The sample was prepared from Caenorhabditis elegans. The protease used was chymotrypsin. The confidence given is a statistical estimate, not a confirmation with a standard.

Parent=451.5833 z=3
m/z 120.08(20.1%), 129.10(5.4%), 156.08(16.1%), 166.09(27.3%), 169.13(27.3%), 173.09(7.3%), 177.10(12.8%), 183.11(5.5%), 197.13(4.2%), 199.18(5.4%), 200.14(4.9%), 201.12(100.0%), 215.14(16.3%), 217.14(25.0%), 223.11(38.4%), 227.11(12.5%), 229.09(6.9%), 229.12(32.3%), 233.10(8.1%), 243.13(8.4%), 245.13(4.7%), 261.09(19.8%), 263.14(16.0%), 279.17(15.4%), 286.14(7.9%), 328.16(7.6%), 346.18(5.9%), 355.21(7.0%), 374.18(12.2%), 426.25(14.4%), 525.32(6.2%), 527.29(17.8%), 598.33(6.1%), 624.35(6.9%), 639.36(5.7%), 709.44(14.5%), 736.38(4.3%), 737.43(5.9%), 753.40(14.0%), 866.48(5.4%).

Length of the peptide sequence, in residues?
12 residues.

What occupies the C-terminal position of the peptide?
H, histidine.

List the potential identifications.
IMELINNVAKAH
Reliability: 99%

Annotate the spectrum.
[(156.08, "y1+"), (217.14, "a2+"), (227.11, "y2+"), (245.13, "b2+"), (328.16, "int(NNV)"), (346.18, "a3+"), (355.21, "y3+"), (374.18, "b3+"), (426.25, "y4+"), (525.32, "y5+"), (639.36, "y6+"), (736.38, "y7-NH3+"), (753.40, "y7+"), (866.48, "y8+")]